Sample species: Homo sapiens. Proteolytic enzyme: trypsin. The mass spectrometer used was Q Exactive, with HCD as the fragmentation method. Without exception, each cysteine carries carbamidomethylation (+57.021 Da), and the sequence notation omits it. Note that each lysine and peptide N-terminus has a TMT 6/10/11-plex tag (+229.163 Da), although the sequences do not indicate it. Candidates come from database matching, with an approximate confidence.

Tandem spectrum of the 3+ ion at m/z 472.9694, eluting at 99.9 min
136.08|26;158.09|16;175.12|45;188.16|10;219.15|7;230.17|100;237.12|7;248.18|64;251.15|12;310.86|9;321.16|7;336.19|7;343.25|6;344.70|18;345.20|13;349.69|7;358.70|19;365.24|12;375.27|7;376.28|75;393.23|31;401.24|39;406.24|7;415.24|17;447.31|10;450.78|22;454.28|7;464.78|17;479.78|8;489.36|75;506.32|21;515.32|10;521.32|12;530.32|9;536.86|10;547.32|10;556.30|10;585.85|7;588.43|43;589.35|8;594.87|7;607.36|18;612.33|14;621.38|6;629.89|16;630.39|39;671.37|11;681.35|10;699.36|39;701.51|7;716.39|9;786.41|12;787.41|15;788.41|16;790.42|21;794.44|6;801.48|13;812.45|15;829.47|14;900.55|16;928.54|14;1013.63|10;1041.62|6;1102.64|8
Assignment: DRAGSIVLK - 99%
PTMs: only the fixed ones
Monoisotopic mass: 1415.8866 Da
Precursor error: -0.2 ppm
Taxon: Homo sapiens
Stretches of unproven order: A3-S5
Identified fragments: 230.17 = whole tag, 251.15 = b2(2+), 345.20 = b1, 349.69 = b5-H2O(2+), 358.70 = b5(2+), 376.28 = y1, 415.24 = b6(2+), 464.78 = b7(2+), 489.36 = y2, 521.32 = b8(2+), 536.86 = y8(2+), 588.43 = y3, 612.33 = b4-NH3, 699.36 = b5-NH3, 701.51 = y4, 716.39 = b5, 801.48 = a6, 812.45 = b6-NH3, 829.47 = b6, 900.55 = a7, 928.54 = b7, 1013.63 = a8, 1041.62 = b8